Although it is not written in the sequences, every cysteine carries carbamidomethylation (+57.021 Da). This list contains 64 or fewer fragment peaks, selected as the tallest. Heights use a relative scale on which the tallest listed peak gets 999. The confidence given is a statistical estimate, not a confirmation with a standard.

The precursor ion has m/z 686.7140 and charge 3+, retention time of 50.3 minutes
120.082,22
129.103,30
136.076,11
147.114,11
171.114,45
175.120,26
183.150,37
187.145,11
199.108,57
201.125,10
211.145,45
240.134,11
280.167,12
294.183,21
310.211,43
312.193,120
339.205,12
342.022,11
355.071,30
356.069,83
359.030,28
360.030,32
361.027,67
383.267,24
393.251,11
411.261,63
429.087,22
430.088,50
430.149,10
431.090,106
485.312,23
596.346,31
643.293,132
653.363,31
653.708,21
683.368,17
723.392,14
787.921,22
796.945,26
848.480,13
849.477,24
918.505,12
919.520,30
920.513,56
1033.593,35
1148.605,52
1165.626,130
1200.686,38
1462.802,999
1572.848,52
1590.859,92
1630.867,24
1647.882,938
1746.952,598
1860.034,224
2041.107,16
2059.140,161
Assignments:
  171.114 a2
  175.120 y1
  183.150 int. PI-28
  199.108 b2
  201.125 int. SI
  211.145 int. PI
  294.183 b3-18
  312.193 b3
  383.267 a4
  393.251 b4-18
  411.261 b4
  596.346 b6
  723.392 y14-17^2
  1148.605 y11-17
  1165.626 y11
  1462.802 y14
  1572.848 y15-18
  1590.859 y15
  1630.867 y16-17
  1647.882 y16
  1746.952 y17
  1860.034 y18
Match: TPIVGQPSIPGGPVRLCPGR
Match confidence: 0.90
Modifications: only the fixed ones; Molecular formula: C90H152N28O25S; Calculated mass: 2057.1204 Da; Matched intensity: 74%; Measured neutral mass: 2057.120 Da; Residues the ladder does not order: T1-P2, P7-I9, P10-G19

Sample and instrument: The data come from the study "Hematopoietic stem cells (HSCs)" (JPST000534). Sample source (organism): Mus musculus. The study separates dormant and active mouse hematopoietic stem cells using a G0 marker and examines how basal cytoplasmic calcium regulates dormancy. Proteomic runs of hematopoietic stem cells were acquired. Experimental condition: material: hematopoietic stem cells. The digesting enzyme was trypsin. Instrument of acquisition: Orbitrap Fusion Lumos.